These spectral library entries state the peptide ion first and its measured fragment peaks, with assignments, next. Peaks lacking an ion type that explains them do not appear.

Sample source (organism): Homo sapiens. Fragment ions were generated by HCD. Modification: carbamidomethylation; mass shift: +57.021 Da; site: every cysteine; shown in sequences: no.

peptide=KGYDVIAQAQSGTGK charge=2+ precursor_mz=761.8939
1) 129.102[51.7] y(1)-H2O
2) 130.086[6.2] y(1)-NH3
3) 147.112[10.4] y(1)
4) 186.122[14.5] b(2)
5) 200.102[2.9] int AQ
6) 204.134[30.4] y(2)
7) 305.181[15.1] y(3)
8) 331.176[3.1] b(3)-H2O
9) 336.118[8.0] int GYD
10) 349.185[14.2] b(3)
11) 362.201[22.5] y(4)
12) 378.165[3.0] int YDV
13) 435.187[10.1] int GYDV
14) 446.200[16.7] b(4)-H2O
15) 449.234[43.9] y(5)
16) 464.212[49.8] b(4)
17) 535.289[17.5] a(5)
18) 545.269[8.1] b(5)-H2O
19) 546.254[5.7] b(5)-NH3
20) 559.285[6.3] y(6)-H2O
21) 560.266[11.0] y(6)-NH3
22) 563.281[43.5] b(5)
23) 577.293[20.3] y(6)
24) 630.322[5.7] y(7)-H2O
25) 648.327[48.9] y(7)
26) 658.348[3.2] b(6)-H2O
27) 676.364[47.5] b(6)
28) 747.400[20.5] b(7)
29) 752.889[32.6] parent-H2O++
30) 753.385[45.0] parent-NH3++
31) 758.378[2.6] y(8)-H2O
32) 759.361[15.2] y(8)-NH3
33) 776.385[30.5] y(8)
34) 847.423[100.0] y(9)
35) 875.457[19.5] b(8)
36) 946.496[12.8] b(9)
37) 960.507[72.3] y(10)
38) 1059.571[40.9] y(11)
39) 1074.561[16.1] b(10)
40) 1174.603[20.6] y(12)
41) 1218.609[3.0] b(12)
42) 1319.652[10.6] b(13)
43) 1337.655[13.0] y(13)
44) 1376.683[7.8] b(14)
45) 1394.687[43.0] y(14)
Match probability: 99%